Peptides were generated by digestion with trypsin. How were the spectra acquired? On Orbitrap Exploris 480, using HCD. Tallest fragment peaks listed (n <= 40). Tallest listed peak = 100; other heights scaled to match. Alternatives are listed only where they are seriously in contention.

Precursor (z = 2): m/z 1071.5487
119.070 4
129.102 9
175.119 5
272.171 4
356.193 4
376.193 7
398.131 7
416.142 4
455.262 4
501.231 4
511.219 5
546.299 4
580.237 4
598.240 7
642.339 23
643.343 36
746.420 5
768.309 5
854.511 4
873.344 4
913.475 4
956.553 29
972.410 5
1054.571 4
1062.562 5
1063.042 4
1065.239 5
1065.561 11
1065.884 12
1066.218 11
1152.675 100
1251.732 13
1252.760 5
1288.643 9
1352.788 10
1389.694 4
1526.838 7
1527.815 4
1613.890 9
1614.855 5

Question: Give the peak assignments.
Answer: y1 +R at 175.12, y4 +SGG at 376.19, y6 +AV at 546.30, y8 +SL at 746.42, y10 +PL at 956.55, y12 +PV at 1152.68, y13 +V at 1251.73, y14 +T at 1352.79, y15 +C[Propionamide] at 1526.84, y16 +S at 1613.89, b4 at 416.14, b4-H2O at 398.13, b5-H2O at 511.22, b6-H2O at 598.24, b8-H2O at 873.34, b9-H2O at 972.41, precursor-NH3++ at 1063.04

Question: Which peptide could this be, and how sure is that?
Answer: EGNDLSC[Propionamide]TVPVPLSLAVSGGR (highly likely)